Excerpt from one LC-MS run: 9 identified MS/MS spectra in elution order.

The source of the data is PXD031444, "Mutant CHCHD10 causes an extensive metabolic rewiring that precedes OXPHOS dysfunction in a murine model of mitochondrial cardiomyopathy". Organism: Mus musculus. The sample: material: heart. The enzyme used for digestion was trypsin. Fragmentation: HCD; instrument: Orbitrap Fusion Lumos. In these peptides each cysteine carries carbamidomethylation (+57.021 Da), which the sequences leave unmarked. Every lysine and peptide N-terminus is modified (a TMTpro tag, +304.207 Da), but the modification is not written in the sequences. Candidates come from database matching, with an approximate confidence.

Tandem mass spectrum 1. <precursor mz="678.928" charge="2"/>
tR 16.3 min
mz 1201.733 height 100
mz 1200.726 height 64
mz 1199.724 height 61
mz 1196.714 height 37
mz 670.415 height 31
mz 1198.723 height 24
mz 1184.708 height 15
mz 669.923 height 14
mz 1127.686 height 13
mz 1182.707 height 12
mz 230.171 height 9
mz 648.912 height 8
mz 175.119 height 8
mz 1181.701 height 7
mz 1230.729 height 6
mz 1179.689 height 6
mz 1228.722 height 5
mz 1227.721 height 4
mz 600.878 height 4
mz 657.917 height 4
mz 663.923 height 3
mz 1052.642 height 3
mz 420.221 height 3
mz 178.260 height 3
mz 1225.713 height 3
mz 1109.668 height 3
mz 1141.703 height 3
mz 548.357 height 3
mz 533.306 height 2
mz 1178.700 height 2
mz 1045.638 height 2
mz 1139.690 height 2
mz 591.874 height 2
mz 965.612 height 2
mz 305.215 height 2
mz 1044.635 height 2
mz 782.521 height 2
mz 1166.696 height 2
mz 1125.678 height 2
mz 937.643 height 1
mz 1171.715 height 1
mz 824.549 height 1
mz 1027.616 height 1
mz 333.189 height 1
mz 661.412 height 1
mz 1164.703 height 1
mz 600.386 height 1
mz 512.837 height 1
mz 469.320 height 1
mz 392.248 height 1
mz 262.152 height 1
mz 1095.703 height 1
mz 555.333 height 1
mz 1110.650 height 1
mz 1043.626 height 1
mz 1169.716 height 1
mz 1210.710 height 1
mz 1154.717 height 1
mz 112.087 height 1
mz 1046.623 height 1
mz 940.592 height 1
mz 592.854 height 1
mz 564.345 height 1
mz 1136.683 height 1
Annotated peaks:
- imm(R-NH3), 112.087
- y1, 175.119
- y2, 262.152
- tag ion, 305.215
- y3, 333.189
- b1, 392.248
- y4, 420.221
- b4²⁺, 512.837
- y5, 533.306
- b5²⁺, 548.357
- b6²⁺, 591.874
- parent-H2O²⁺, 669.923
- parent-NH3²⁺, 670.415
- b2, 824.549
- b3, 937.643
- y6, 965.612
- b5, 1095.703
Match: SKISASR [highly likely, 90%]
Elemental formula: C46[13C]14H107N13[15N]4O17; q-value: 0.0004

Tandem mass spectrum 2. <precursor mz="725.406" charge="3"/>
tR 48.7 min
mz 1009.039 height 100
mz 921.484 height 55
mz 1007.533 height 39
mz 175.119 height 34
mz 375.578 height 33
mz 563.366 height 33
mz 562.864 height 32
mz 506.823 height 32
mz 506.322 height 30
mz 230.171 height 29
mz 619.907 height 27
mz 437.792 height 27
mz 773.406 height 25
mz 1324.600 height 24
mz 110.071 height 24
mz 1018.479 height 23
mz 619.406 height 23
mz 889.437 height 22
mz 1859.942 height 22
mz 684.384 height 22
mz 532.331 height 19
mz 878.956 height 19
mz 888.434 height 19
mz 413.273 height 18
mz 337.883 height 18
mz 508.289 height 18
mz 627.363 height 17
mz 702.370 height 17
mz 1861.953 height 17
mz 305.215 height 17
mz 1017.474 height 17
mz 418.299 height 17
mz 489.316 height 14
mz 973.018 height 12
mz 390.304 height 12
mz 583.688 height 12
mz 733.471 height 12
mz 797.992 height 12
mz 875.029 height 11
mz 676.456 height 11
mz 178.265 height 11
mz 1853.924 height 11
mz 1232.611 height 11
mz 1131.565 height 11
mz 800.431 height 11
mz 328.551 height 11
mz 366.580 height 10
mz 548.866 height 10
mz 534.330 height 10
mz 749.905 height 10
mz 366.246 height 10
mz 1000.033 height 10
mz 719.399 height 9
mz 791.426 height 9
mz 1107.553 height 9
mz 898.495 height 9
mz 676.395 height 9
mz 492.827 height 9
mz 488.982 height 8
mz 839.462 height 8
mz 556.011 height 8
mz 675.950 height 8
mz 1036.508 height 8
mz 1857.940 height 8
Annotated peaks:
- y1, 175.119
- tag ion, 305.215
- a1, 390.304
- b1, 418.299
- b4²⁺, 534.330
- b6²⁺, 627.363
- y6, 676.395
- b7²⁺, 684.384
- parent-H2O³⁺, 719.399
- b8²⁺, 749.905
- b9-H2O²⁺, 791.426
- b9²⁺, 800.431
- y13²⁺, 878.956
- b11-H2O²⁺, 898.495
- y8, 921.484
- y9, 1036.508
- y10, 1107.553
- y12, 1324.600
Match: IKGCADNMTLTVSR [almost certain, 99%]
Elemental formula: C79[13C]14H162N22[15N]4O28S2; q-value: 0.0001
Apparently also in the isolation window: KHHLIINEATLEDAGHYAVR, 4+, precursor 724.66. Ions: y4 508.289, y6 702.370, y7 773.406, y8 888.434, y9 1017.474

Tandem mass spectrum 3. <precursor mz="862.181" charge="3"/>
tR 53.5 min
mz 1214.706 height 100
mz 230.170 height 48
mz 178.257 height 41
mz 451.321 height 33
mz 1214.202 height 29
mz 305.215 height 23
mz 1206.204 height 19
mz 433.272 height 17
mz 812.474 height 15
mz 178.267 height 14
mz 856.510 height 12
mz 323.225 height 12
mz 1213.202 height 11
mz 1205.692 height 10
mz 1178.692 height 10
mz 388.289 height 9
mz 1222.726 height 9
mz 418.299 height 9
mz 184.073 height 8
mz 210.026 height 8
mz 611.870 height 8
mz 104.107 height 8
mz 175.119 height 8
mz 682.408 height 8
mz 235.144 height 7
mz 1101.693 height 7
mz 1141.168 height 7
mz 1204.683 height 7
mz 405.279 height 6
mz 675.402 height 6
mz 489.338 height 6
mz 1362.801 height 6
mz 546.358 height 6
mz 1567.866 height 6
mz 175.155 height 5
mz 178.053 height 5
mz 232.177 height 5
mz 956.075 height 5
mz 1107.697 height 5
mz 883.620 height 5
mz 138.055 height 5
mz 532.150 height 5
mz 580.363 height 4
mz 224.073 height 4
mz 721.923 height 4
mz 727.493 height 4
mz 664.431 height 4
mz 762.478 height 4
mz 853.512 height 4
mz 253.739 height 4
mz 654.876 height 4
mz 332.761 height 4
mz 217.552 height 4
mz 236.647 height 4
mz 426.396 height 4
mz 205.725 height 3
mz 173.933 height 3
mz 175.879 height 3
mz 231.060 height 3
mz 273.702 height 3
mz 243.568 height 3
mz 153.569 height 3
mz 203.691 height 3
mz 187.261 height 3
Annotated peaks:
- tag ion, 305.215
- a1, 405.279
- b1, 433.272
- y1, 451.321
- b2, 546.358
- b5²⁺, 611.870
- b3, 675.402
- parent-NH3³⁺, 856.510
- y2, 883.620
- y4, 1101.693
- b4, 1107.697
- b5-NH3, 1205.692
- b5, 1222.726
- y6, 1362.801
Match: QLEKDFNSMKK [almost certain, 99%]
Elemental formula: C91[13C]28H198N20[15N]8O31S; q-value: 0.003

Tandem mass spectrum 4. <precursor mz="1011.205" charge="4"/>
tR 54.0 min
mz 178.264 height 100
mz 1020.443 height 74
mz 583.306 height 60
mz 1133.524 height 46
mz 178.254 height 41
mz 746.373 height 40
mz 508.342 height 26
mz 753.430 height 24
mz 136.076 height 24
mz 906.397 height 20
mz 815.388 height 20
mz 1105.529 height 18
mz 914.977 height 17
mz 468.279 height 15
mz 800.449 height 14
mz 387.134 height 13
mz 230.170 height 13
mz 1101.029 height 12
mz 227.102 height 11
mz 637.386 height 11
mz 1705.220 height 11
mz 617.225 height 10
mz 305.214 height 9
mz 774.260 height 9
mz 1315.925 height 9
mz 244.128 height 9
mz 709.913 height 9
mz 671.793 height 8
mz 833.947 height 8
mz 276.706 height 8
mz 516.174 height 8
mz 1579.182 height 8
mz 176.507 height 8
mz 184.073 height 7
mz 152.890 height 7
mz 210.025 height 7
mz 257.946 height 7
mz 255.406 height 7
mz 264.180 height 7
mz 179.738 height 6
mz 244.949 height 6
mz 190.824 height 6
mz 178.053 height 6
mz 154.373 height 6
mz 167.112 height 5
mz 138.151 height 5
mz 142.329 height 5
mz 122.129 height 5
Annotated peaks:
- imm(Y), 136.076
- int. PE, 227.102
- tag ion, 305.214
- int. PEC, 387.134
- b1, 468.279
- y2, 508.342
- int. PECE, 516.174
- b2, 583.306
- y3, 637.386
- y7²⁺, 709.913
- b3, 746.373
- y8²⁺, 753.430
- int. PECEEE, 774.260
- y4, 800.449
- b4, 906.397
- y10²⁺, 914.977
- b5, 1020.443
- a6, 1105.529
- b6, 1133.524
Match: YDYCNIPECEEECM(+15.99)YCSGEKYEGK [almost certain, 99%]
Elemental formula: C153[13C]21H260N34[15N]6O59S5; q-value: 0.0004

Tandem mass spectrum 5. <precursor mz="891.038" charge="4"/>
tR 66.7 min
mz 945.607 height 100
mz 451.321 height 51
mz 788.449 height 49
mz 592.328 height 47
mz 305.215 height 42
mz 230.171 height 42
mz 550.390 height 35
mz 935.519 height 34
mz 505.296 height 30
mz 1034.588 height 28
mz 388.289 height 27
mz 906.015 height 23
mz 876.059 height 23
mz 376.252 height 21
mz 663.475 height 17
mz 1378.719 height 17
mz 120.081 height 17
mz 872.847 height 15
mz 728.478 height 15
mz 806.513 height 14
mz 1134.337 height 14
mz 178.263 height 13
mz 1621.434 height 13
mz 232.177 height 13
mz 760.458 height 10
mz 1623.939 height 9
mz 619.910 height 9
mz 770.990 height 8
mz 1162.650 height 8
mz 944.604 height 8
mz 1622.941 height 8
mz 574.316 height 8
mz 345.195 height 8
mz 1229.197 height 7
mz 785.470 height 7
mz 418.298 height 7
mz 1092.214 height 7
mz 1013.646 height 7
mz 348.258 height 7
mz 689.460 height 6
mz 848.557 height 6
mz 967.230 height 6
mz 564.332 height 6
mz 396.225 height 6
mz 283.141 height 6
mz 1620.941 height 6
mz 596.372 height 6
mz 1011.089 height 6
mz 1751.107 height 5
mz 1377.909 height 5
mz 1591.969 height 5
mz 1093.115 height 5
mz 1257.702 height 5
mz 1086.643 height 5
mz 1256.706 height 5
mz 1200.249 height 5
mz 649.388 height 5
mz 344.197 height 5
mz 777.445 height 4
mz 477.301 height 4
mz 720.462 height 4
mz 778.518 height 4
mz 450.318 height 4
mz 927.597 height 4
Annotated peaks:
- imm(F), 120.081
- int. PGQ, 283.141
- tag ion, 305.215
- int. PVF, 344.197
- a1, 348.258
- b1, 376.252
- int. PGQI, 396.225
- y1, 451.321
- a2, 477.301
- b2, 505.296
- y2, 550.390
- a3, 564.332
- b3-H2O, 574.316
- b3, 592.328
- int. YK, 596.372
- int. TDK, 649.388
- y3, 663.475
- y7²⁺, 689.460
- y11³⁺, 728.478
- a5, 760.458
- y8²⁺, 770.990
- int. QTDK, 777.445
- b5, 788.449
- int. KPIY, 806.513
- y5, 848.557
- b15³⁺, 872.847
- y10²⁺, 876.059
- b11²⁺, 906.015
- b6, 935.519
- y6, 945.607
- b13²⁺, 1011.089
- b7, 1034.588
- y11²⁺, 1092.214
- b8, 1162.650
- y13²⁺, 1200.249
- y7, 1377.909
- b10, 1378.719
- y10, 1751.107
Match: AESPVFVQTDKPIYKPGQIVK [almost certain, 99%]
Elemental formula: C141[13C]28H274N30[15N]8O43; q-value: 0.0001

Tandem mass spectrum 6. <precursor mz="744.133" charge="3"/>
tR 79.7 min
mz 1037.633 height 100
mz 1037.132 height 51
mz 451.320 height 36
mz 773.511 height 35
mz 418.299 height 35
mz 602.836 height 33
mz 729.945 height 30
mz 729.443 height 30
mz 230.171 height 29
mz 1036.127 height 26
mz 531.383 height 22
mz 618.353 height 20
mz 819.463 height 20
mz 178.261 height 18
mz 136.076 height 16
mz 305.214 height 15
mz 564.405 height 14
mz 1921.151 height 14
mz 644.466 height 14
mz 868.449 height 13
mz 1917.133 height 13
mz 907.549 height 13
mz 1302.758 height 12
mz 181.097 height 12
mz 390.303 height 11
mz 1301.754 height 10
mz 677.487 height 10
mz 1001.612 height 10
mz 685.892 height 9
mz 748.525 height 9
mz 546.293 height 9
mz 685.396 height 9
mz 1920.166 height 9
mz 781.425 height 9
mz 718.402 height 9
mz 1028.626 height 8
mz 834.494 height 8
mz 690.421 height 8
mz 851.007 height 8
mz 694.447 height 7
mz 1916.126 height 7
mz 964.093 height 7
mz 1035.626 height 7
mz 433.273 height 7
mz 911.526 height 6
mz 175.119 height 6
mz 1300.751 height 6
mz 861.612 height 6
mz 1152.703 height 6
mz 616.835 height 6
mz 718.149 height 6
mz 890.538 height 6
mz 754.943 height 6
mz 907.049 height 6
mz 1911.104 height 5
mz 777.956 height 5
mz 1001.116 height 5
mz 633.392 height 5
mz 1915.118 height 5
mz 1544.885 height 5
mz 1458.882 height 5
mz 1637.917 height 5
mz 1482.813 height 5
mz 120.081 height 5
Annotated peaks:
- tag ion, 305.214
- a1, 390.303
- b1, 418.299
- y1, 451.320
- b2, 531.383
- y2, 564.405
- b3, 644.466
- y3, 677.487
- b9²⁺, 685.396
- b9²⁺+i, 685.892
- y10²⁺, 729.443
- y10²⁺+i, 729.945
- y4, 748.525
- b4, 773.511
- y5, 861.612
- b13²⁺, 890.538
- y13²⁺, 907.049
- y13²⁺+i, 907.549
Match: LILEPNNRDIALLK [almost certain, 99%]
Elemental formula: C89[13C]14H178N22[15N]4O27; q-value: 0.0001

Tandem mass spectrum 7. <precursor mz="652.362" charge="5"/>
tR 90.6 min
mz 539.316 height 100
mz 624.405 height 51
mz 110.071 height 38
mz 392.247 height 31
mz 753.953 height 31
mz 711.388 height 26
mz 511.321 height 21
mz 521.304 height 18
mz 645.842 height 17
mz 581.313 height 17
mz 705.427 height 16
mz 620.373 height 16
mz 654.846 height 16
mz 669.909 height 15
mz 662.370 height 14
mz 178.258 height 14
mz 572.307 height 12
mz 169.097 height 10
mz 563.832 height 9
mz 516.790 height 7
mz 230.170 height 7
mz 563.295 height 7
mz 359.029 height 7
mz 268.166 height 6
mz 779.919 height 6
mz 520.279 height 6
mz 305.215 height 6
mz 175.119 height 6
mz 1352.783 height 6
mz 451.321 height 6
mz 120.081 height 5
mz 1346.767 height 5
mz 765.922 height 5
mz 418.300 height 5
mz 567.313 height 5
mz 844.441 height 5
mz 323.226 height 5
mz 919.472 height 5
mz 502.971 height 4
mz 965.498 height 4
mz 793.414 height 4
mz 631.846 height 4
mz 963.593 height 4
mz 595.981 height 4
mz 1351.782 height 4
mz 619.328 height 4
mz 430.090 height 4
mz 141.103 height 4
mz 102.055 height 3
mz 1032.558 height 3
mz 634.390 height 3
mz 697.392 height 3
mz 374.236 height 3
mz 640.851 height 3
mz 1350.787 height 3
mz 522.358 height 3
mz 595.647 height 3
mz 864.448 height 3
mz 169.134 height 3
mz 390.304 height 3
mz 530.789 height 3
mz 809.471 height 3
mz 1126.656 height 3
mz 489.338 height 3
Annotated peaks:
- imm(E), 102.055
- imm(H), 110.071
- imm(F), 120.081
- y1, 175.119
- int. PAV, 268.166
- tag ion, 305.215
- a1, 390.304
- b1, 418.300
- y10³⁺, 502.971
- y6²⁺, 563.832
- y7²⁺, 620.373
- b3, 662.370
- y8²⁺, 669.909
- y9²⁺, 705.427
- y10²⁺, 753.953
- b4, 793.414
- y11-H2O²⁺, 809.471
- b5, 864.448
- y5, 963.593
- y6, 1126.656
Match: IEDMAM(+15.99)LTFLHEPAVLYNLKER [almost certain, 98%]
Elemental formula: C135[13C]14H239N31[15N]4O41S2; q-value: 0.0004

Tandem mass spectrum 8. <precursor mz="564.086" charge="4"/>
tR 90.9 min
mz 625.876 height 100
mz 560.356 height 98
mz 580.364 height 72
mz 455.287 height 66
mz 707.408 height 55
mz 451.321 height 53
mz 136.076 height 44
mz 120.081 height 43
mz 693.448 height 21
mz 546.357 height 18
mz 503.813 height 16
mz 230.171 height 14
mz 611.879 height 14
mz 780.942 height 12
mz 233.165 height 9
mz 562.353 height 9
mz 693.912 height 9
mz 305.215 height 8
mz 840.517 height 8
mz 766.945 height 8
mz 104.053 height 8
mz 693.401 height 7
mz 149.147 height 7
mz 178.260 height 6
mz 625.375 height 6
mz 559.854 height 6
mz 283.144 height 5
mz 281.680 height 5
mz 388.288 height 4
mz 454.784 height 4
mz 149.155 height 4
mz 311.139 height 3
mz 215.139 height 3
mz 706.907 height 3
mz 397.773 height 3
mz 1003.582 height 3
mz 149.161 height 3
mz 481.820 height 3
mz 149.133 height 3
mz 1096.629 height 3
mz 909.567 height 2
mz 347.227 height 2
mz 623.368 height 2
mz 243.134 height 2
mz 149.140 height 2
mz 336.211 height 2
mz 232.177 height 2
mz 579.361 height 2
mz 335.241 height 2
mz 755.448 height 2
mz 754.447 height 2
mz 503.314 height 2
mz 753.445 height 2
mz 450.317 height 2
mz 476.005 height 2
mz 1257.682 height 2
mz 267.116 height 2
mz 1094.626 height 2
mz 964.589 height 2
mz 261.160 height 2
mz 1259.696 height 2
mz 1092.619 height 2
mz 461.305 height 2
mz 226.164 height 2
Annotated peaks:
- imm(M), 104.053
- imm(F), 120.081
- imm(Y), 136.076
- int. IE-CO, 215.139
- y1²⁺, 226.164
- int. FI-CO, 233.165
- int. IE, 243.134
- int. FI, 261.160
- y2-H2O²⁺, 281.680
- int. YF-CO, 283.144
- tag ion, 305.215
- int. YF, 311.139
- y3²⁺, 347.227
- b2²⁺, 397.773
- y1, 451.321
- b3²⁺, 455.287
- b4²⁺, 503.813
- b5²⁺, 560.356
- y2-H2O, 562.353
- y2, 580.364
- b6²⁺, 625.876
- y3, 693.448
- b7²⁺, 707.408
- b8²⁺, 780.942
- y4, 840.517
- b3, 909.567
- y5, 1003.582
Match: GKDPLMYFIEK [almost certain, 99%]
Elemental formula: C87[13C]21H172N16[15N]6O26S; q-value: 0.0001

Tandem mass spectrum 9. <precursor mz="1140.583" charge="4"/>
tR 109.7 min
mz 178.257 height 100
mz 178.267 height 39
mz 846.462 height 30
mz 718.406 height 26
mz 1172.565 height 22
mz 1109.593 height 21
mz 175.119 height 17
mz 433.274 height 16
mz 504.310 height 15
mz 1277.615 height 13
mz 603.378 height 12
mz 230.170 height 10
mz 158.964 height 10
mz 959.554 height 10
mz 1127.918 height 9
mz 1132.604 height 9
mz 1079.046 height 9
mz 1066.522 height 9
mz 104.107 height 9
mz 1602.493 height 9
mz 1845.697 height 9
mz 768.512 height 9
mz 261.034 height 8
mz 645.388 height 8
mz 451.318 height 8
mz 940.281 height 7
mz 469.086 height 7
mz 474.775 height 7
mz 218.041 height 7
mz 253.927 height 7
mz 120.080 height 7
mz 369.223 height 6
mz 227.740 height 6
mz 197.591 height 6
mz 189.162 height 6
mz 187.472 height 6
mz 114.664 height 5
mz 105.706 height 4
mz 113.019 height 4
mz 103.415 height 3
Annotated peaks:
- imm(F), 120.080
- y1, 175.119
- b1, 433.274
- b2, 504.310
- b3, 603.378
- int. PKD, 645.388
- b4, 718.406
- b5, 846.462
- b6, 959.554
- y14²⁺, 1066.522
- b22³⁺, 1127.918
- y16²⁺, 1172.565
- y10, 1277.615
Match: QAVDQISSGFFSPKDPDCFKDVVNMLMYHDR [highly likely, 90%]
Elemental formula: C184[13C]21H315N45[15N]6O59S3; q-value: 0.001